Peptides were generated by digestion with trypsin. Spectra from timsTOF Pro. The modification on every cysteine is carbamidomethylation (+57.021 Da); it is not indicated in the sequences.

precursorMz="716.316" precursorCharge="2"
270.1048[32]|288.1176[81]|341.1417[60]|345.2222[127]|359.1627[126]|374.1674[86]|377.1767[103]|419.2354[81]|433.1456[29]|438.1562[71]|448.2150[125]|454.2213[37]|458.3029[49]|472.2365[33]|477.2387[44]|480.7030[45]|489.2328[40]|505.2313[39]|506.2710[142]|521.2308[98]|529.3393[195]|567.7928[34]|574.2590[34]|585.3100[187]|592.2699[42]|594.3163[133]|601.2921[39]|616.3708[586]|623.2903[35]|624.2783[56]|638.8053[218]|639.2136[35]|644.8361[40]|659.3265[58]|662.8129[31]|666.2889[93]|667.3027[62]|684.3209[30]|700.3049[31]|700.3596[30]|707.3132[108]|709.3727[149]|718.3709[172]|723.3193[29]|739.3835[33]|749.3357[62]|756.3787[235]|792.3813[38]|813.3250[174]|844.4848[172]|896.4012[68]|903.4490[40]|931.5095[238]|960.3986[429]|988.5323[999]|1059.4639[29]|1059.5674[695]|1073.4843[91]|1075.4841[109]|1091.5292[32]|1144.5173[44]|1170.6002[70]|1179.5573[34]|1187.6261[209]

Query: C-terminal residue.
R, arginine.

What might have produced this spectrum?
1. GETALFM[+15.9949]CSPFR (confidence 99%)

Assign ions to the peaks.
b3-H2O = 270.1048 | b3 = 288.1176 | b4-H2O = 341.1417 | y3 = 419.2354 | b5-H2O = 454.2213 | b5 = 472.2365 | y7^2 = 480.7030 | y4-NH3 = 489.2328 | y4 = 506.2710 | b6-H2O = 601.2921 | y10^2 = 623.2903 | y5 = 666.2889 | p-CH4SO^2 = 684.3209 | p-H2O^2 = 707.3132 | y6-CH4SO = 749.3357 | y6 = 813.3250 | y7-CH4SO = 896.4012 | y7 = 960.3986 | y8 = 1073.4843 | y9 = 1144.5173

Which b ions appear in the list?
b3 and b5.